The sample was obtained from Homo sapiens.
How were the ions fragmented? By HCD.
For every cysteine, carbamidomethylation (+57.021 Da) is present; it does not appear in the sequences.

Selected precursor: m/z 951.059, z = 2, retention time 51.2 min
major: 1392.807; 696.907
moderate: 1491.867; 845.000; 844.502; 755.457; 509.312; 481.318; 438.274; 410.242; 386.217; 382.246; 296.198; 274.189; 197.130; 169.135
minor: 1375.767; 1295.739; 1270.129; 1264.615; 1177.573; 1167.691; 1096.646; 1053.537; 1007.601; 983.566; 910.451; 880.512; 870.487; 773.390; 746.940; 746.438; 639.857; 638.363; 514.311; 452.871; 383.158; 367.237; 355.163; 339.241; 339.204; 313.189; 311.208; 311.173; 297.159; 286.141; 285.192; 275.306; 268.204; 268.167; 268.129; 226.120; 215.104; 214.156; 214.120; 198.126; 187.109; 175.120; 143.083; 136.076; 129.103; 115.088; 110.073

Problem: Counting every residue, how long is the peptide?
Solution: It contains 19 residues.

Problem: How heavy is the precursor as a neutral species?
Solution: Result 1900.103 Da; calc: (m/z − 1.00728) × 2.

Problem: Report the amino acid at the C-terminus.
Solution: Arginine, symbol R.

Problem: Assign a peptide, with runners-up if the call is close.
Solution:
- AAAPVVPQALIDQLKPGGR (firm)

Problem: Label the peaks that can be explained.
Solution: 1392.807: y13 | 696.907: y13²⁺ | 386.217: y4 | 410.242: b5 | 509.312: b6 | 845.000: y16²⁺ iso1 | 197.130: int. PV | 755.457: y7 | 844.502: y16²⁺ | 296.198: int. PVV | 169.135: int. PV-CO | 481.318: a6 | 382.246: a5 | 1491.867: y14 | 367.237: int. APVV | 746.940: y14²⁺ iso1 | 311.173: b4 | 870.487: y8 | 268.167: int. APV | 746.438: y14²⁺ | 1167.691: y11 | 226.120: int. PQ | 514.311: y5 | 983.566: y9 | 1375.767: y13-NH3 | 339.204: int. AAPV | 175.120: y1 | 339.241: int. LKP | 1096.646: y10 | 1295.739: y12 | 297.159: int. PQA | 115.088: a2 | 214.120: b3 | 143.083: b2 | 198.126: int. PQ-CO | 313.189: int. QAL

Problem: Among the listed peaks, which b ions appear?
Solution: b2, b3, b4, b5 and b6.

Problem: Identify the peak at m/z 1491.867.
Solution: The ion y14 accounts for m/z 1491.867: the last 14 residues (VPQALIDQLKPGGR), charge 1+.

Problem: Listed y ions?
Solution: y1, y4, y5, y7, y8, y9, y10, y11, y12, y13, y14 and y16.

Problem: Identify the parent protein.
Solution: Protein-L-isoaspartate(D-aspartate) O-methyltransferase (PCMT1, P22061), residues 160 to 178.